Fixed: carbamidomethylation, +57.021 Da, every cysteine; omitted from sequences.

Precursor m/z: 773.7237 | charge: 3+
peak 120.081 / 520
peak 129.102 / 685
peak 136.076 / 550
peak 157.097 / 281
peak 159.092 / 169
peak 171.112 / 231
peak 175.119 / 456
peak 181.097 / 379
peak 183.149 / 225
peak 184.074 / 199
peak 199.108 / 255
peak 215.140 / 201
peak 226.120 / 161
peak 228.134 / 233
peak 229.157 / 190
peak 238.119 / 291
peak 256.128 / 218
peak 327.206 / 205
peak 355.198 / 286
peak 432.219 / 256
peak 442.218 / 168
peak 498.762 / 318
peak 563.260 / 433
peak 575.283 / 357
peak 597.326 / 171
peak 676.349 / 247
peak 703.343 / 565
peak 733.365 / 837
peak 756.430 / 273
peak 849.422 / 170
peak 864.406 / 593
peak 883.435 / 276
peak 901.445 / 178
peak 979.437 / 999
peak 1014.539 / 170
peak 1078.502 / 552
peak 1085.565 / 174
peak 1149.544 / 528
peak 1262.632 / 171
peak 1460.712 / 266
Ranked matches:
1) [Carbamyl]-IPSAVGYQPTLAVDMGLMQER	75%
2) none of these	25%
Precursor neutral mass: 2318.149 Da
Marked peaks: 175.12 [y1 +R]; 432.22 [y3 +QE]; 563.26 [y4 +M]; 676.35 [y5 +L]; 733.37 [y6 +G]; 864.41 [y7 +M]; 979.44 [y8 +D]; 1078.50 [y9 +V]; 1149.54 [y10 +A]; 575.28 [y10++]; 1262.63 [y11 +L]; 1460.71 [y13 +PT]; 157.10 [b1 +[Carbamyl]-I]; 129.10 [a1]; 171.11 [internal AV]; 181.10 [internal PT-H2O]; 199.11 [internal PT]; 215.14 [internal TL]; 226.12 [internal QP]; 228.13 [internal AVG]; 238.12 [internal PSA-H2O]; 256.13 [internal PSA]; 355.20 [internal PSAV]; 597.33 [internal PTLAVD]; 136.08 [Y immonium]

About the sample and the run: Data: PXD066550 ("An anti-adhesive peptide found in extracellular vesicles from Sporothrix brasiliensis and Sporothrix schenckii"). Taxon: Sporothrix sp. Extracellular vesicles were isolated from two sporotrichosis agents, Sporothrix brasiliensis and Sporothrix schenckii, grown on solid medium, and their protein cargo was characterised by label-free proteomics to find shared and species-specific components. Three biological replicates per species were run, mostly in technical duplicate. The sample was digested using trypsin. Peptides were fragmented with HCD and the spectra were recorded on Orbitrap Exploris 480.